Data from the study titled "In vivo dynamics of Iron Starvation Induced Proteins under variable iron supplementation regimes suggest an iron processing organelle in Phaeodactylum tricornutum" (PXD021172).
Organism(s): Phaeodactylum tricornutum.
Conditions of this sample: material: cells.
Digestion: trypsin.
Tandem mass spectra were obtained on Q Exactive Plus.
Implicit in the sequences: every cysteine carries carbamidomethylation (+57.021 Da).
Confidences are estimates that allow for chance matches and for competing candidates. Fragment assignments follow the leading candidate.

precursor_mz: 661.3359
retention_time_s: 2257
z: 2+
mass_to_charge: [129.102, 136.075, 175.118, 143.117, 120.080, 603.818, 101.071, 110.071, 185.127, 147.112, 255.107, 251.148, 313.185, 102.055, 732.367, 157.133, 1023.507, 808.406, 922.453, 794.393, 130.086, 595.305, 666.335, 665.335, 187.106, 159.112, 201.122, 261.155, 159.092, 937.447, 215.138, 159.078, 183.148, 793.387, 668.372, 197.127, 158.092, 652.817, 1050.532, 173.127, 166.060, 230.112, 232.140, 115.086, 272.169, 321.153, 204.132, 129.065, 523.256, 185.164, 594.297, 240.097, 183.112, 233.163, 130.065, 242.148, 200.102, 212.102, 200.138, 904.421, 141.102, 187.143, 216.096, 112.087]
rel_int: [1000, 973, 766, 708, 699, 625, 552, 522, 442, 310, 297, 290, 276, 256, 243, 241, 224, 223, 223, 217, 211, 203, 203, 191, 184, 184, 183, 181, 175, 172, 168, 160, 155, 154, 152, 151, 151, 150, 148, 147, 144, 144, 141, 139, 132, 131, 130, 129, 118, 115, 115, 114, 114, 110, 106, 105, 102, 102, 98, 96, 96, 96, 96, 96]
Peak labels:
175.118 → y1
808.406 → y6
937.447 → y7
1050.532 → y8
603.818 → y9(2+)
158.092 → y1-NH3
321.153 → y2-NH3
595.305 → y9-NH3(2+)
255.107 → b2-NH3
652.817 → prec-NH3(2+)
101.071 → Imm-Q
102.055 → Imm-E
112.087 → Imm-R-NH3
136.075 → Imm-Y
159.092 → Imm-W
Proposed peptides:
* DRIEGWQVYR	confident
Mods: none | Molecular formula: C59H88N18O17 | Calculated mass: 1320.6575 Da | Backbone bonds with an ion: 5 of 9 | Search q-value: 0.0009 | Taxon: Phaeodactylum tricornutum | Observed mass: 1320.657 Da | Residues whose order the peaks leave open: G5-Y9
Probable co-eluting peptide: LALTQQAASNFR, charge 2, m/z 660.36; its peaks: b2 185.127, y4 523.256, y5 594.297, y6 665.335, y7 793.387